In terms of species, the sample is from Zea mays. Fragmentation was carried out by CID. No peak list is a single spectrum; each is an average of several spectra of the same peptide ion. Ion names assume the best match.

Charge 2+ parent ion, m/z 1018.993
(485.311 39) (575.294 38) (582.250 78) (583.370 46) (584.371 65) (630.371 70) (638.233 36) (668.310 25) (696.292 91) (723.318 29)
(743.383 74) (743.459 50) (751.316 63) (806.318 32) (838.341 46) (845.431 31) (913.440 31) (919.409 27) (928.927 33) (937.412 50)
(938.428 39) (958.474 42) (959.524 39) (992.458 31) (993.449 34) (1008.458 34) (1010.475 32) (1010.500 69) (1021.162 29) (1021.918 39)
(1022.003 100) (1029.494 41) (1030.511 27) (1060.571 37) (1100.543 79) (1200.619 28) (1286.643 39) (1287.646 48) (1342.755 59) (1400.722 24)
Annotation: 575.294 y5, 638.233 b5, 723.318 a6, 743.383 y7, 751.316 b6, 838.341 b7, 919.409 b8-H2O, 937.412 b8, 938.428 b8 M+1, 958.474 y9, 1008.458 b9, 1010.475 p-NH3(2+), 1029.494 y10, 1030.511 y10 M+1, 1100.543 y11, 1286.643 y13, 1287.646 y13 M+1
Rank 1: FC[+57.0215]GC[+57.0215]LLSVAANTPAEELGK
Reliability: 90%
Calculated mass: 2035.9707 Da
From protein: Pentatricopeptide repeat-containing protein ATP4, chloroplastic (ATP4, B4F8Z1)
Species: Zea mays